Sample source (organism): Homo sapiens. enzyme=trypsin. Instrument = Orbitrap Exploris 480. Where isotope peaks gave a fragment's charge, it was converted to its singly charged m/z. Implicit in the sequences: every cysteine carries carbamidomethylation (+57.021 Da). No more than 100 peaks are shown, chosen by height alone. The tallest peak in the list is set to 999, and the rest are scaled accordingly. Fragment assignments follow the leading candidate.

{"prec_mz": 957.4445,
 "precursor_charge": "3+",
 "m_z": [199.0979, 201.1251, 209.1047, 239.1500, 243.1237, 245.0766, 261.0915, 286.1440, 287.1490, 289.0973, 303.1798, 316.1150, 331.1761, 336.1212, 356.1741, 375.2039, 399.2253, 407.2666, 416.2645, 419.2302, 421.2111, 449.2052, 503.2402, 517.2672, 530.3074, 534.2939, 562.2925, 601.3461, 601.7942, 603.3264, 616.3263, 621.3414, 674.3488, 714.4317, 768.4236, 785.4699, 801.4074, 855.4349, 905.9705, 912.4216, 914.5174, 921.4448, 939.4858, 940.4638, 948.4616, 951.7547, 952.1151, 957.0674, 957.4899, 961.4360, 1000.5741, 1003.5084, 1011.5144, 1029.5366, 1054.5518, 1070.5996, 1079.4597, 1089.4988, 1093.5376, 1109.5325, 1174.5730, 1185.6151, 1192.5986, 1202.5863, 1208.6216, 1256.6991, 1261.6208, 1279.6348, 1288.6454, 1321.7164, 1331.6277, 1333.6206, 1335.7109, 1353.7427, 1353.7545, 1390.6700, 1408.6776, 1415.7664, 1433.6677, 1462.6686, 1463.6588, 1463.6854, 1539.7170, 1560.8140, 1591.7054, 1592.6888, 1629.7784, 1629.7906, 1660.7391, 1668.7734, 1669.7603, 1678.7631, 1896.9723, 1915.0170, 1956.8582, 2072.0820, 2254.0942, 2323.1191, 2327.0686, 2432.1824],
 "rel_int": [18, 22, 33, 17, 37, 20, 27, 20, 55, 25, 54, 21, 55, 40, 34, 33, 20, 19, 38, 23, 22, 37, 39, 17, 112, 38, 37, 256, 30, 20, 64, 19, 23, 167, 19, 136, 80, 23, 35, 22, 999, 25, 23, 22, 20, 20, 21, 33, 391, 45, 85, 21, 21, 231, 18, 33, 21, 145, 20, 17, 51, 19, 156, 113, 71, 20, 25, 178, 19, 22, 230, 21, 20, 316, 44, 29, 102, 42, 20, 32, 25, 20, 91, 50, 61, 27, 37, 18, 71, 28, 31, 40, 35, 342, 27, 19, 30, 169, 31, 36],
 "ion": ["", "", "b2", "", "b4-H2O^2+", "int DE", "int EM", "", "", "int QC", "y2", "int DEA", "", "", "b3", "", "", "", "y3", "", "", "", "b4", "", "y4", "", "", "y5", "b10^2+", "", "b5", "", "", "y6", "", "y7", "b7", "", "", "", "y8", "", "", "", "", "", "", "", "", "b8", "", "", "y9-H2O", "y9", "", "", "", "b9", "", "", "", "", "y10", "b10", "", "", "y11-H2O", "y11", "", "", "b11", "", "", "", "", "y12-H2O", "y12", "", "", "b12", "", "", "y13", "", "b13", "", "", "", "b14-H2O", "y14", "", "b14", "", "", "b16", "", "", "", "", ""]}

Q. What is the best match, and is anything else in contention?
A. AHFFLGQCQLEMESYDEAIANLQR - 0.99

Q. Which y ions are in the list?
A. y2, y3, y4, y5, y6, y7, y8, y9, y10, y11, y12, y13 and y14.

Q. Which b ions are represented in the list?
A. b2, b3, b4, b5, b7, b8, b9, b10, b11, b12, b13, b14 and b16.

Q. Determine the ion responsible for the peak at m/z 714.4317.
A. Ion: y6. m/z: 714.4317. Corresponds to the last 6 residues (IANLQR), charge 1+.